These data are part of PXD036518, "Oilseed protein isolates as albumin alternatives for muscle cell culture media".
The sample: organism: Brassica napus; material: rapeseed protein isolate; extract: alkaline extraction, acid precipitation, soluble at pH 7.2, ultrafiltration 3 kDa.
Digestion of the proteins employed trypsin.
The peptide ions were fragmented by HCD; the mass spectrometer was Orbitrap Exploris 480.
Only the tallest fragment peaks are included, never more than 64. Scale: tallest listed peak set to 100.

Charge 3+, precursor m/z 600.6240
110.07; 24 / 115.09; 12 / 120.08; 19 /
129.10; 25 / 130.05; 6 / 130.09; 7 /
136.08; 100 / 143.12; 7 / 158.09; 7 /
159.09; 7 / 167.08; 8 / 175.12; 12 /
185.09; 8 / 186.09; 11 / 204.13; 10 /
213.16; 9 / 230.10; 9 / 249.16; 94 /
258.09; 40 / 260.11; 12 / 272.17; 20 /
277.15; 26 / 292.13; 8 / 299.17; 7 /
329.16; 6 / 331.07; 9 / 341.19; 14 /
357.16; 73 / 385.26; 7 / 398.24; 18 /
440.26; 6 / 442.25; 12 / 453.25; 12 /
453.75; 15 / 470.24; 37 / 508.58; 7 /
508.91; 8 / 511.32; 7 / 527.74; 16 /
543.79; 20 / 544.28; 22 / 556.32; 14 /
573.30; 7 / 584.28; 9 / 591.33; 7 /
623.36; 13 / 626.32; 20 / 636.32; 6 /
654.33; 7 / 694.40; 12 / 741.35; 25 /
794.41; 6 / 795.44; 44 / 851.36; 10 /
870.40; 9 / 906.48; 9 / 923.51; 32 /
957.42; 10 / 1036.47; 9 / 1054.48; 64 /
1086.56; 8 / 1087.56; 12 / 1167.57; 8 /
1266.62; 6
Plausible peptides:
* LYPC[Carbamidomethyl]VIPSEDGEVHGK (0.99)
Molecular formula: C79H122N20O26S
Calculated mass: 1798.8560 Da
Precursor mass error: -3.2 ppm
Matched intensity: 62%
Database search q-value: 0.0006
Order not fixed by the main ion series: L1-Y2, P3-V5, G11-E12, G15-K16
Fragment matches: 136.08 -> immonium Y, 249.16 -> a2+, 357.16 -> PC[Carbamidomethyl]V internal, 1054.48 -> y10+, 258.09 -> PC[Carbamidomethyl] internal, 470.24 -> PC[Carbamidomethyl]VI internal, 277.15 -> b2+, 741.35 -> y7+, 129.10 -> y1-H2O+, 110.07 -> immonium H, 626.32 -> y6+, 527.74 -> y10++, 341.19 -> y3+, 260.11 -> C[Carbamidomethyl]V internal, 204.13 -> y2+, 957.42 -> y9+, 870.40 -> y8+, 213.16 -> VI internal, 1036.47 -> y10-H2O+, 584.28 -> y11++, 230.10 -> PC[Carbamidomethyl]-CO internal, 1167.57 -> y11+, 167.08 -> PS-H2O internal, 508.91 -> y14+++ 13C, 185.09 -> PS internal, 654.33 -> PC[Carbamidomethyl]VIPS internal, 130.09 -> y1-NH3+, 508.58 -> y14+++, 440.26 -> y4+